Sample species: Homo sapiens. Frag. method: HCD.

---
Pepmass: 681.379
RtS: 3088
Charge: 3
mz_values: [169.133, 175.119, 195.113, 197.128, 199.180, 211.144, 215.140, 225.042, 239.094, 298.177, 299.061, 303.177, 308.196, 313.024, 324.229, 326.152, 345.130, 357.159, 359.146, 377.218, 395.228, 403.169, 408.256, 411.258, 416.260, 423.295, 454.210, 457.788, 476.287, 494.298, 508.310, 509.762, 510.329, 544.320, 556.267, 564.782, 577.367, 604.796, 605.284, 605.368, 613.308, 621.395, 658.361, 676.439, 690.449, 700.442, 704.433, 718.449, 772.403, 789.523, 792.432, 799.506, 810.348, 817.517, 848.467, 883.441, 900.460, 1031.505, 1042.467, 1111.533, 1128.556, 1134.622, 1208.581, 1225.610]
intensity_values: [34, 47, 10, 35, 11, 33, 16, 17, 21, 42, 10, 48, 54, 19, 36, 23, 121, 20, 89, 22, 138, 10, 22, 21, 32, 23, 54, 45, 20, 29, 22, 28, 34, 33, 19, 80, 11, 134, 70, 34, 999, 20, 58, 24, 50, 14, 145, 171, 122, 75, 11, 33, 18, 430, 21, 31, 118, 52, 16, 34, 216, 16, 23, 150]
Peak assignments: y1+ = 175.119, y2+ = 303.177, y3+ = 416.260, y4+ = 544.320, y5+ = 658.361, y6+ = 772.403, y7+ = 900.460, y8+ = 1031.505, y9+ = 1128.556, y9++ = 564.782, y10+ = 1225.610, y10++ = 613.308, b2+ = 197.128, b5+ = 494.298, b7+ = 704.433, b8+ = 817.517, y7-NH3+ = 883.441, y9-NH3+ = 1111.533, y9-NH3++ = 556.267, y10-NH3+ = 1208.581, y10-NH3++ = 604.796, b5-H2O+ = 476.287, b8-H2O+ = 799.506, a2+ = 169.133, a7+ = 676.439, a8+ = 789.523, PP internal = 195.113, PL internal = 211.144, PLS internal = 298.177, PPL internal = 308.196, PLL internal = 324.229, PPM internal = 326.152, PMQ internal = 357.159, PPLS internal = 395.228, LSPL internal = 411.258, PPMQ internal = 454.210, PLSPL internal = 508.310, PPLSPL internal = 605.368, PLSPLL internal = 621.395
Best candidate: VPPLSPLLPPMQNNQIQR
ID confidence: 99%
Other contenders: none
Modified residues: none
Chemical formula: C91H152N26O25S
Intensity explained: 80%
Taxon: Homo sapiens
Neutral mass: 2041.115 Da